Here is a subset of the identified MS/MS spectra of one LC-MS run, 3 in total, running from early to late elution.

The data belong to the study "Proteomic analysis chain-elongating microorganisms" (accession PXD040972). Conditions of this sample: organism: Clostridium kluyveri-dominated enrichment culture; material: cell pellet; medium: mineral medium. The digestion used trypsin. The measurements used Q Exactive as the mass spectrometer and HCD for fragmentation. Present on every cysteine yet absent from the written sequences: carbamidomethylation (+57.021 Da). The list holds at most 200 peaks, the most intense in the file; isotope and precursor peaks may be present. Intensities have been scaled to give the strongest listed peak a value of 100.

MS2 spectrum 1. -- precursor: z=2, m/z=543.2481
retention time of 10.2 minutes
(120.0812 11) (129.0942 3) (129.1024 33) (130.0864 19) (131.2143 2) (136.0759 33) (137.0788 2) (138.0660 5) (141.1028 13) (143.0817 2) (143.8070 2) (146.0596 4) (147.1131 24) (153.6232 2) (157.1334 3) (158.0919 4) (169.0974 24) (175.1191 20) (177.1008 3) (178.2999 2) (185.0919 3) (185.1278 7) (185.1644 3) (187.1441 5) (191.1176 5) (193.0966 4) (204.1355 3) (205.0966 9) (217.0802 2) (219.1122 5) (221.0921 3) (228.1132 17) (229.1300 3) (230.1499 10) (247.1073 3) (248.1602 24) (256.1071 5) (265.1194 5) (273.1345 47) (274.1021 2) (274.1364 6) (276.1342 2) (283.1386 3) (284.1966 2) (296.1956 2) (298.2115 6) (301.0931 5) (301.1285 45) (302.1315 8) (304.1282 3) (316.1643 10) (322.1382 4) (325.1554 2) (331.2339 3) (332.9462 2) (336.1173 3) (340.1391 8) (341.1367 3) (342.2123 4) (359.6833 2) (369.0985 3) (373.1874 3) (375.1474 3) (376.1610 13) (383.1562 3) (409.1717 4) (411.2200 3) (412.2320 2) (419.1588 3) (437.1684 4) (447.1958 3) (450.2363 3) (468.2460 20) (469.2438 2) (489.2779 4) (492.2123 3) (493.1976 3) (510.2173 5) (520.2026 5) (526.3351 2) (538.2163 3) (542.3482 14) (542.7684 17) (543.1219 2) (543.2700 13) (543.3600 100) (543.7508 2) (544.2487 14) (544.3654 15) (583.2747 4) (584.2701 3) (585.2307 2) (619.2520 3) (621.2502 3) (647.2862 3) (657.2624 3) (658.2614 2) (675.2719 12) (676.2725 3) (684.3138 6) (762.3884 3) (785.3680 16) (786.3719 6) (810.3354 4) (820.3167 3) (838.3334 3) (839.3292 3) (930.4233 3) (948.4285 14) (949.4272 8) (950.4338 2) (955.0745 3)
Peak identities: 273.1345 a2, 301.1285 b2, 129.1024 y1-H2O, 136.0759 Imm-Y, 248.1602 y2, 147.1131 y1, 468.2460 y4, 130.0864 y1-NH3, 785.3680 y7, 948.4285 y8, 675.2719 b6, 230.1499 y2-H2O, 302.1315 b2 M+1, 949.4272 y8 M+1, 684.3138 y6, 786.3719 y7 M+1, 274.1364 a2 M+1, 265.1194 YT internal, 193.0966 GY-CO internal, 810.3354 a7, 322.1382 GYT internal, 437.1684 TDGY internal, 583.2747 y5, 838.3334 b7, 657.2624 b6-H2O, 450.2363 y4-H2O, 820.3167 b7-H2O, 411.2200 y3, 930.4233 y8-H2O, 375.1474 TTDG internal, 336.1173 DGY internal, 676.2725 b6 M+1, 221.0921 GY internal, 839.3292 b7 M+1, 304.1282 GYT-H2O internal, 283.1386 y5-H2O++, 247.1073 YT-H2O internal, 217.0802 TD internal, 658.2614 b6-H2O M+1, 274.1021 TDG internal, 950.4338 y8 M+2, 137.0788 Imm-Y M+1
Call: HYTTDGYTK
Reliability: almost certain
Matched intensity: 46%
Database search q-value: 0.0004

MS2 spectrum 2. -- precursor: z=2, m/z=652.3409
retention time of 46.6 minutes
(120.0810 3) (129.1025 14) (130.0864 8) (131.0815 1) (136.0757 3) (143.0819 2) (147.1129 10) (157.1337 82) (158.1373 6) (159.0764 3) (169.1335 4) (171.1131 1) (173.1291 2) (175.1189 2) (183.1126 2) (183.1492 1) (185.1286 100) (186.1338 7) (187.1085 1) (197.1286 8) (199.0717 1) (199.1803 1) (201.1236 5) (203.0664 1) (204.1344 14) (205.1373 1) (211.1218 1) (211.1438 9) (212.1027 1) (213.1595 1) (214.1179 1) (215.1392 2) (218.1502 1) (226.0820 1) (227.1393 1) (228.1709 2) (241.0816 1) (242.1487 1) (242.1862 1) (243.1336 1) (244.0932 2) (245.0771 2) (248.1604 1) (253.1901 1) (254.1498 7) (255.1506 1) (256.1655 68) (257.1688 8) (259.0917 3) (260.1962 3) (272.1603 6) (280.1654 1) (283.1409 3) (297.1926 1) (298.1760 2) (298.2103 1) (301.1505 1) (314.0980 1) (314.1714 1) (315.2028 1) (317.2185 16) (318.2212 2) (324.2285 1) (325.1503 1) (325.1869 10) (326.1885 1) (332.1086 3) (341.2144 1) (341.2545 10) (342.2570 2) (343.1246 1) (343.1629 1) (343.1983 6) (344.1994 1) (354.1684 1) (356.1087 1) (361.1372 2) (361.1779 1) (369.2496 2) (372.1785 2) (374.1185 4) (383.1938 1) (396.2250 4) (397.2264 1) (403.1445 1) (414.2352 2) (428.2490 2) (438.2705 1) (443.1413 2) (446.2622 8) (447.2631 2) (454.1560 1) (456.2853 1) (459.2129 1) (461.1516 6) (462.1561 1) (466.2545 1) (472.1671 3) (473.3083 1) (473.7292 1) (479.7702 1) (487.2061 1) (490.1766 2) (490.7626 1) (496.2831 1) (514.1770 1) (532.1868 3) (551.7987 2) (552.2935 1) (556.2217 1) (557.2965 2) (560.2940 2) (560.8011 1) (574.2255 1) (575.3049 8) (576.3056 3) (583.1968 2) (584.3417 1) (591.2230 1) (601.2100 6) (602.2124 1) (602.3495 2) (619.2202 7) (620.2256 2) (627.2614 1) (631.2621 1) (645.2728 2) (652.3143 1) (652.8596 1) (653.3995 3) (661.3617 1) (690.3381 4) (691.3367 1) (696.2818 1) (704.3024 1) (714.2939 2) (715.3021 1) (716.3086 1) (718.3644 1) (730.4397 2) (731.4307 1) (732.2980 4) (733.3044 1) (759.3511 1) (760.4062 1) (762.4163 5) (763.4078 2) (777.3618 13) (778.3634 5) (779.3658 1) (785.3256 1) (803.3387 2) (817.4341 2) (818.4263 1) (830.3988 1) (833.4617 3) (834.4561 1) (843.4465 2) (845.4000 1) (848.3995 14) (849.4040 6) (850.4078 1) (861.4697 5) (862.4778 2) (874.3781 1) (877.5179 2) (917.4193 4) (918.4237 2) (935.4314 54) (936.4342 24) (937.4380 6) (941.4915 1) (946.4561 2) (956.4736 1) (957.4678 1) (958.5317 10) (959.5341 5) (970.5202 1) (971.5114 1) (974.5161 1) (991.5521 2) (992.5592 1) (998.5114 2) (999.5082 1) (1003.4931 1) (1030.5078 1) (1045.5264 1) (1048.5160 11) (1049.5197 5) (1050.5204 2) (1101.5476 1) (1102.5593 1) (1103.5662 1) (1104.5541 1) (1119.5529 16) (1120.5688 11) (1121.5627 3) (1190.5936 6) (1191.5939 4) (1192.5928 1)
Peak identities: 185.1286 b2, 157.1337 a2, 256.1655 b3, 935.4314 y9, 936.4342 y9 M+1, 1119.5529 y11, 317.2185 y3, 204.1344 y2, 848.3995 y8, 129.1025 y1-H2O, 777.3618 y7, 1048.5160 y10, 341.2545 a4, 147.1129 y1, 575.3049 y5, 257.1688 b3 M+1, 446.2622 y4, 130.0864 y1-NH3, 186.1338 b2 M+1, 254.1498 AIS-H2O internal, 1190.5936 y12, 461.1516 SDEE internal, 272.1603 AIS internal, 849.4040 y8 M+1, 343.1983 AAIS internal, 937.4380 y9 M+2, 158.1373 a2 M+1, 1049.5197 y10 M+1, 778.3634 y7 M+1, 201.1236 IS internal, 917.4193 y9-H2O, 1191.5939 y12 M+1, 374.1185 DEE internal, 259.0917 EE internal, 159.0764 SA internal, 576.3056 y5 M+1, 332.1086 SDE internal, 143.0819 AA internal, 361.1372 SASD internal, 318.2212 y3 M+1, 173.1291 IS-CO internal, 557.2965 y5-H2O, 342.2570 a4 M+1, 183.1126 IS-H2O internal, 215.1392 EI-CO internal, 369.2496 b4, 428.2490 y4-H2O, 372.1785 EEI internal, 245.0771 DE internal, 228.1709 a3, 918.4237 y9-H2O M+1, 1050.5204 y10 M+2, 447.2631 y4 M+1, 131.0815 SA-CO internal, 187.1085 y2-NH3, 243.1336 EI internal, 205.1373 y2 M+1, 203.0664 SD internal, 403.1445 ASDE internal, 779.3658 y7 M+2, 255.1506 AIS-H2O internal M+1, 1030.5078 y10-H2O, 1192.5928 y12 M+2, 438.2705 b5-H2O, 456.2853 b5, 459.2129 y9-H2O++, 1101.5476 y11-H2O, 462.1561 SDEE internal M+1, 314.0980 SDE-H2O internal, 171.1131 IG internal, 1102.5593 y11-H2O M+1, 850.4078 y8 M+2, 487.2061 DEEI internal, 241.0816 EE-H2O internal, 759.3511 y7-H2O, 344.1994 AAIS internal M+1, 356.1087 DEE-H2O internal, 354.1684 EEI-H2O internal
Call: IAAISASDEEIGK
Reliability: almost certain
Matched intensity: 73%
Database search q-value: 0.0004

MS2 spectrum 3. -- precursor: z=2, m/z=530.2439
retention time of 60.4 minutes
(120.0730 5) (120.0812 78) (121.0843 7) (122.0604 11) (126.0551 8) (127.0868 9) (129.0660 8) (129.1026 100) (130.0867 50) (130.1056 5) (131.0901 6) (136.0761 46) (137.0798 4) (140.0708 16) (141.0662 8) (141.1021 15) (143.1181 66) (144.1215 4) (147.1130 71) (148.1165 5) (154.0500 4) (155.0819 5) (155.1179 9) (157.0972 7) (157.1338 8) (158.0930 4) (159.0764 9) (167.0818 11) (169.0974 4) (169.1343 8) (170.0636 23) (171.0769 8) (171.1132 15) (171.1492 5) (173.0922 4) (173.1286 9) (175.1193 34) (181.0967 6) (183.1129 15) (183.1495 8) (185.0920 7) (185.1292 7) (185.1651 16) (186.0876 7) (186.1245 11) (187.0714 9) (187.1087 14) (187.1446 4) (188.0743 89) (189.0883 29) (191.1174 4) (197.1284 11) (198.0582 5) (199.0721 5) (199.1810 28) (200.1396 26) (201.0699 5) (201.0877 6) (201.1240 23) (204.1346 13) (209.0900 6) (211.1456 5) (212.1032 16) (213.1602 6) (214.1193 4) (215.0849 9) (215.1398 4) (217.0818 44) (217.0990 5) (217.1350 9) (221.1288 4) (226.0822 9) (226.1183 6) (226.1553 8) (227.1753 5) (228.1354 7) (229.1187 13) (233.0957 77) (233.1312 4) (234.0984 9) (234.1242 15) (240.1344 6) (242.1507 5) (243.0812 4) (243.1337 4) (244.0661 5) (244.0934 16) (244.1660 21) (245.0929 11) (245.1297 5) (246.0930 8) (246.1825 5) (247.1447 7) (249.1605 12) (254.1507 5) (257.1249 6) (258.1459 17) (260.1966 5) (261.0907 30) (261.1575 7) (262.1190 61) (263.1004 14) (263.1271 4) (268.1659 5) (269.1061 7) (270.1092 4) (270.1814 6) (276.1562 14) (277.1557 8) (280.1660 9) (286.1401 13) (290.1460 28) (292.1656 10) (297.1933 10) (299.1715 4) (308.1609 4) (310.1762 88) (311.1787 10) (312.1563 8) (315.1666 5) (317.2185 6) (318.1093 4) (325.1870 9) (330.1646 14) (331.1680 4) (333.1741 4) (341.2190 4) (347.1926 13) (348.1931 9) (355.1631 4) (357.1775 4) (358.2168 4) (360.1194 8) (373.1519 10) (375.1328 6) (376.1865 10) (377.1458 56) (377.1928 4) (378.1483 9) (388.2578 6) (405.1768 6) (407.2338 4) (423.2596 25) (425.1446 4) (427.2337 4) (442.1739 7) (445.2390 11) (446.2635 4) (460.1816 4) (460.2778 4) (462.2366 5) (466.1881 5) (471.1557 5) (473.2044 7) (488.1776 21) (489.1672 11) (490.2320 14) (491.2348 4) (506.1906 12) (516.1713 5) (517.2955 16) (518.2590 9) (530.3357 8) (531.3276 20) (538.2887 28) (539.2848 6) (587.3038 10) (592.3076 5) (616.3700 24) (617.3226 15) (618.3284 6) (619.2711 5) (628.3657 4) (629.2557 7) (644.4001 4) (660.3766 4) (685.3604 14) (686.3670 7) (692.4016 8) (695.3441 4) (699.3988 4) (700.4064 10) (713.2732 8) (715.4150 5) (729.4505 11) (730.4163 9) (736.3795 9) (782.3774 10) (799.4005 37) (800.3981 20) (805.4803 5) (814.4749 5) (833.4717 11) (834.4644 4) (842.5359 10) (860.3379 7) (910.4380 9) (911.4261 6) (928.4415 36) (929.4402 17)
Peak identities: 129.1026 y1-H2O, 310.1762 y2, 120.0812 Imm-F, 233.0957 a2, 147.1130 y1, 377.1458 NFD internal, 130.0867 y1-NH3, 136.0761 Imm-Y, 799.4005 y6, 928.4415 y7, 261.0907 b2, 538.2887 y4, 423.2596 y3, 800.3981 y6 M+1, 929.4402 y7 M+1, 490.2320 NFDI internal, 685.3604 y5, 506.1906 ENFD internal, 376.1865 FDI internal, 782.3774 y6-NH3, 311.1787 y2 M+1, 292.1656 y2-H2O, 378.1483 NFD internal M+1, 234.0984 a2 M+1, 910.4380 y7-H2O, 121.0843 Imm-F M+1, 686.3670 y5 M+1, 375.1328 b3, 131.0901 y1-NH3 M+1, 130.1056 y1-H2O M+1, 148.1165 y1 M+1, 491.2348 NFDI internal M+1, 377.1928 FDI internal M+1, 243.0812 b2-H2O, 137.0798 Imm-Y M+1
Call: MENFDIYK
Reliability: almost certain
Matched intensity: 36%
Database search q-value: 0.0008